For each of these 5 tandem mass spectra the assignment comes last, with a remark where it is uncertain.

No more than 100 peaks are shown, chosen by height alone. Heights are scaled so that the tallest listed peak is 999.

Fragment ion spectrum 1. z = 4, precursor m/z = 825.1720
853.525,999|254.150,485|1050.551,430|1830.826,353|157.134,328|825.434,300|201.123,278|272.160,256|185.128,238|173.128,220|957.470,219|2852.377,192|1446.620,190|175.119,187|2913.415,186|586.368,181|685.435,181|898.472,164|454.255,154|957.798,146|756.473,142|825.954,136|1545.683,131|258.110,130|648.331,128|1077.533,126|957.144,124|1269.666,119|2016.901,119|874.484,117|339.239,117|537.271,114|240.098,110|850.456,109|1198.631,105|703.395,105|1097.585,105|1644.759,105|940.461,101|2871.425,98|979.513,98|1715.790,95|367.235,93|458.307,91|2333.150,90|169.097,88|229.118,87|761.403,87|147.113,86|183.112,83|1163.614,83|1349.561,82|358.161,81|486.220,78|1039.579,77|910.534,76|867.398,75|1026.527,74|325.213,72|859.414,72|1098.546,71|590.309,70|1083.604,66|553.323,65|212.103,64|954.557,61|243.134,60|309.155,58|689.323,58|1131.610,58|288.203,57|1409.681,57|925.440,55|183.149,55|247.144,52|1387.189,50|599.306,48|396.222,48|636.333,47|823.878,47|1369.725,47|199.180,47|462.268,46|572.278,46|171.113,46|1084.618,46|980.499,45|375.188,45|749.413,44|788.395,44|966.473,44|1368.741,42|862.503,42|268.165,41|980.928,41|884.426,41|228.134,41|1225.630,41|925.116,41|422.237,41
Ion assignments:
a2	157.134
y1	175.119
b2	185.128
b3-H2O	254.150
PAV internal	268.165
b3	272.160
y2	288.203
PPN internal	309.155
b4-H2O	367.235
PAVQ internal	396.222
IPPN internal	422.237
y4	458.307
EQEV internal	486.220
y5	586.368
y6	685.435
y7	756.473
y8	853.525
y9	954.557
y10	1083.604
y11	1198.631
y12	1269.666
y13	1368.741
b16	1830.826
y26	2913.415
Assignment: ALSIPPNIDVLLC[Carbamidomethyl]EQEVVADETPAVQAVLR with a calcium ion in place of two protons (+37.947 Da); the site is not settled
Match probability: 90%
Not ruled out: n/a
Observed mass: 3296.659 Da

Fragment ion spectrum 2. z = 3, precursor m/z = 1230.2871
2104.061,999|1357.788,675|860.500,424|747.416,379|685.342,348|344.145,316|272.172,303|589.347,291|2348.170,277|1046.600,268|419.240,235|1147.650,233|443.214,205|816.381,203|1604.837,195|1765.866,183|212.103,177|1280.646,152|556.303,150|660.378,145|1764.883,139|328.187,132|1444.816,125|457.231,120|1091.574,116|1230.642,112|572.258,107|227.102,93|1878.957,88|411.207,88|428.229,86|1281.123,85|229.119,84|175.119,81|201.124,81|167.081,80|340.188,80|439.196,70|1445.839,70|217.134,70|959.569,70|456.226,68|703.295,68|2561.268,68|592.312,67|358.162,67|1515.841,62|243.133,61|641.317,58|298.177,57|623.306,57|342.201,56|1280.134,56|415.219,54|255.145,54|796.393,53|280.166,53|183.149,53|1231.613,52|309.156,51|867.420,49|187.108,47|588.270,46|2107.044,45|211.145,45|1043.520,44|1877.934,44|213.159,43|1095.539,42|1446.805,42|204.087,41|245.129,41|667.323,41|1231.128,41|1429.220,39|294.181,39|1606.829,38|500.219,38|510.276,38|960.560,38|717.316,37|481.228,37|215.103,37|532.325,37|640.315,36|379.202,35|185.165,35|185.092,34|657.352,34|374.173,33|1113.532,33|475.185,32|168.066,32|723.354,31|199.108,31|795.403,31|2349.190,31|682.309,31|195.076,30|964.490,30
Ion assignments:
PS-H2O internal	167.081
y1	175.119
PL-CO internal	183.149
PS internal	185.092
VL-CO internal	185.165
SV internal	187.108
PE-CO internal	199.108
a2	201.124
PL internal	211.145
NP internal	212.103
VL internal	213.159
DV internal	215.103
PF-CO internal	217.134
PE internal	227.102
b2	229.119
LE internal	243.133
PF internal	245.129
y2-NH3	255.145
y2	272.172
PSI-H2O internal	280.166
PSI internal	298.177
LDV internal	328.187
PEL internal	340.188
VLE internal	342.201
b3	344.145
LEM internal	374.173
a4	415.219
y3	419.240
b4	443.214
NPFP internal	456.226
DVLE internal	457.231
PELC[Carbamidomethyl] internal	500.219
y4	532.325
b5	556.303
y5	589.347
y6	660.378
b6-H2O	667.323
b6	685.342
y7	747.416
b7	816.381
y8	860.500
y9	959.569
y19-H2O++	1043.520
y10	1046.600
b10-H2O	1095.539
y11	1147.650
y13	1357.788
y14	1444.816
y15	1604.837
y16	1764.883
y19	2104.061
y21	2348.170
y21 isotope	2349.190
Assignment: DLDVLEMPSIP[Oxidation]NPFPELC[Carbamidomethyl]C[Carbamidomethyl]SPLTSVLSAGLFPR isolated at M+1
Match probability: 70%
Not ruled out: DLDVLEMPSIPNP[Oxidation]FPELC[Carbamidomethyl]C[Carbamidomethyl]SPLTSVLSAGLFPR isolated at M+1 20%; DLDVLEMP[Oxidation]SIPNPFPELC[Carbamidomethyl]C[Carbamidomethyl]SPLTSVLSAGLFPR isolated at M+1 5%
Same sequence; the site is what is uncertain.
Protein match: Growth factor receptor-bound protein 14 (Grb14, A0A8C2QNB7)
Organism: Cricetulus griseus
Observed mass: 3687.839 Da (M+1 peak)

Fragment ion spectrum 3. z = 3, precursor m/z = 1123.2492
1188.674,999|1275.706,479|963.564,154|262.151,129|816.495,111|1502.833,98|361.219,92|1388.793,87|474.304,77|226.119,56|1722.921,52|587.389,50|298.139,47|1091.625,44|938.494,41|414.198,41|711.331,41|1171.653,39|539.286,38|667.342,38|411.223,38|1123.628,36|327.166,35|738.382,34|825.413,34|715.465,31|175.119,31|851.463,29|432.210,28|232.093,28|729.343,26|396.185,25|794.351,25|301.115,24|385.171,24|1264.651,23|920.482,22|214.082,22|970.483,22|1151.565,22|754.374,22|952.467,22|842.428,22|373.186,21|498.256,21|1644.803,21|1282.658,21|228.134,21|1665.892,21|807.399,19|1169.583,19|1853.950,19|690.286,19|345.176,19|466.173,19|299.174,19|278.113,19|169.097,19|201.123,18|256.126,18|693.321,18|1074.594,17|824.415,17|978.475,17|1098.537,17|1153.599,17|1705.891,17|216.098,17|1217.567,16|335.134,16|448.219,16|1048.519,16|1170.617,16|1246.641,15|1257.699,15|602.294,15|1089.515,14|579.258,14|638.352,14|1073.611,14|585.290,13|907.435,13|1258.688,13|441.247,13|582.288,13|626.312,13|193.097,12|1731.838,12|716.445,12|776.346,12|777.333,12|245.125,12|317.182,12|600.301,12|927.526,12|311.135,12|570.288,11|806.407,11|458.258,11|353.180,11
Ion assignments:
PA internal	169.097
y1	175.119
SI internal	201.123
b3-H2O	214.082
SQ internal	216.098
PQ internal	226.119
NL internal	228.134
b3	232.093
y2-NH3	245.125
y2	262.151
YN internal	278.113
PAE internal	298.139
a4	317.182
b4-H2O	327.166
GYN internal	335.134
b4	345.176
y3	361.219
PQF internal	373.186
SPAE internal	385.171
PAEL internal	411.223
b5-H2O	414.198
b5	432.210
LQQA internal	441.247
GYNL internal	448.219
y4	474.304
PAELQ internal	539.286
b7-H2O	582.288
y5	587.389
b7	600.301
PQFTQ internal	602.294
y11++	638.352
PAELQQ internal	667.342
b8-H2O	711.331
b8	729.343
y7	816.495
b9-H2O	824.415
b9-H2O isotope	825.413
b9	842.428
b10-H2O	952.467
y8	963.564
b10	970.483
y9-H2O	1073.611
y9-NH3	1074.594
y9	1091.625
b11	1098.537
b12-H2O	1151.565
b12	1169.583
y10-NH3	1171.653
y10	1188.674
y11-H2O	1257.699
y11-NH3	1258.688
b13-H2O	1264.651
y11	1275.706
b13	1282.658
y12	1388.793
y13	1502.833
b16	1644.803
y14	1665.892
y15-NH3	1705.891
y15	1722.921
Assignment: SGSISPAELQQALSQM[Oxidation]GYNLSPQFTQLLVSR isolated at M+1
Match probability: 98%
Not ruled out: n/a
Explained intensity: 83%
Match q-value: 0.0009
Protein match: Peflin (Pef1, A0A9J7FEH8)
Organism: Cricetulus griseus
Observed mass: 3366.726 Da (M+1 peak)

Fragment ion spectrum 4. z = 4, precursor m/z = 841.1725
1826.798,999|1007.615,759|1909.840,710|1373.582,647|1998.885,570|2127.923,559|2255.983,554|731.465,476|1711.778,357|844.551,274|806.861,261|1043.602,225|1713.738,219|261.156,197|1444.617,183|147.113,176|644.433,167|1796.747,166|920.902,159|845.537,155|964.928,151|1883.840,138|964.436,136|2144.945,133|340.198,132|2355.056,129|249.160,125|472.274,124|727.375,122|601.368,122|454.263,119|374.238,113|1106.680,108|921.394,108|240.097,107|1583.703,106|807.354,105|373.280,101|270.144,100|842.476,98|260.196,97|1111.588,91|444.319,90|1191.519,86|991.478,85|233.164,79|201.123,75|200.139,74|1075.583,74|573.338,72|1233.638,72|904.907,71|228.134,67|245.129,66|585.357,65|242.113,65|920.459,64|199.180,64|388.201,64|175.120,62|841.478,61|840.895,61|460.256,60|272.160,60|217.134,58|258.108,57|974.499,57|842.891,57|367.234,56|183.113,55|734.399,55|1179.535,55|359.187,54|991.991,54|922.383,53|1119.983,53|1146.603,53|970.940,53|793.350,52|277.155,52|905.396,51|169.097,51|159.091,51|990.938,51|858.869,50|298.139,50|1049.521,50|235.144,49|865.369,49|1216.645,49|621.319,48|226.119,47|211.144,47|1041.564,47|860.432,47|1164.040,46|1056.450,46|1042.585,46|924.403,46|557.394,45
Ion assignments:
y1	147.113
AP internal	169.097
IS-H2O internal	183.113
a3	200.139
IS internal	201.123
b3	228.134
EQ-H2O internal	240.097
YI-CO internal	249.160
EQ internal	258.108
y2	260.196
SLA internal	272.160
YI internal	277.155
y3	373.280
y4	444.319
y6	644.433
y7	731.465
y8	844.551
y9	1007.615
y10	1106.680
b15	1373.582
b16	1444.617
b19	1711.778
b20	1826.798
b21-H2O	1909.840
b22	1998.885
b23	2127.923
b24	2255.983
b25	2355.056
Assignment: LGGGMPGLGQGPPTDAPAVDTAEQVYISSLALLK with a calcium ion in place of two protons (+37.947 Da) (unlocalised)
Match probability: 90%
Not ruled out: n/a
Protein match: 26S proteasome non-ATPase regulatory subunit 14 (Psmd14, G3I179)
Organism: Cricetulus griseus
Observed mass: 3360.661 Da

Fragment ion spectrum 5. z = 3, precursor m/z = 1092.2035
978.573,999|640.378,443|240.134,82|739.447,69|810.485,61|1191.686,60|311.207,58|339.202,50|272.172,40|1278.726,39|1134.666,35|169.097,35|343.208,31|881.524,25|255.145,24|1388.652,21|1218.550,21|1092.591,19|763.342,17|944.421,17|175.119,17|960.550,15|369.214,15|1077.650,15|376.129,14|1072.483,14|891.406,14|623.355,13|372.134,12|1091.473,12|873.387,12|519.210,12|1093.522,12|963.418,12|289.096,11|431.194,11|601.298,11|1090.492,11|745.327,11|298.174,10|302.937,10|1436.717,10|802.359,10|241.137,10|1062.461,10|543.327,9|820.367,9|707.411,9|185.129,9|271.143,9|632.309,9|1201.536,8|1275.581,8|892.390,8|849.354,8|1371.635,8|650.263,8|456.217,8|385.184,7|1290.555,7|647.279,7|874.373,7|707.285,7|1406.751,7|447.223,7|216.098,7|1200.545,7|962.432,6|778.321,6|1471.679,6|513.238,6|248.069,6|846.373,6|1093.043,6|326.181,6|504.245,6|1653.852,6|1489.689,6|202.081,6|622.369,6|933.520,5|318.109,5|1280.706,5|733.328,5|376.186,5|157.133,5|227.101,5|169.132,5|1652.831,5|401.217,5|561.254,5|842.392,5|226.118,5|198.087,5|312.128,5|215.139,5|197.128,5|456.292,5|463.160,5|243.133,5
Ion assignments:
a2	157.133
PA internal	169.097
VP-CO internal	169.132
y1	175.119
b2	185.129
VP internal	197.128
QS-H2O internal	198.087
SGG internal	202.081
LT internal	215.139
QS internal	216.098
PAA internal	240.134
PAA internal isotope	241.137
SC[Carbamidomethyl] internal	248.069
y2-NH3	255.145
y2	272.172
C[Carbamidomethyl]Q internal	289.096
PSL internal	298.174
y3-NH3	326.181
VPAA internal	339.202
y3	343.208
PSLA internal	369.214
SC[Carbamidomethyl]Q internal	376.129
AQQG internal	385.184
y4	456.292
SC[Carbamidomethyl]QS internal	463.160
y5	543.327
y6-H2O	622.369
y6-NH3	623.355
y6	640.378
y7	739.447
y8	810.485
y9	881.524
y10	978.573
y11	1077.650
y12	1134.666
y13	1191.686
y14	1278.726
y17	1653.852
Assignment: LAM[Oxidation]DFGGAGAAQQGLTDSC[Carbamidomethyl]QSGGVPAAVPSLAPR isolated at M+1
Match probability: 85%
Not ruled out: another sequence or form 15%
Explained intensity: 78%
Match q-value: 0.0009
Protein match: Polyadenylate-binding protein (Pabpc4, A0A8C2MFB6)
Organism: Cricetulus griseus
Observed mass: 3273.589 Da (M+1 peak)

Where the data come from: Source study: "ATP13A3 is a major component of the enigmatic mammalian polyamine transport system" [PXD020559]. Source organism: Cricetulus griseus. Peptides were generated by digestion with trypsin. Analysis was carried out on Q Exactive HF. Peaks come from MaxQuant's processed lists, in which most multiply charged fragments are given as 1+.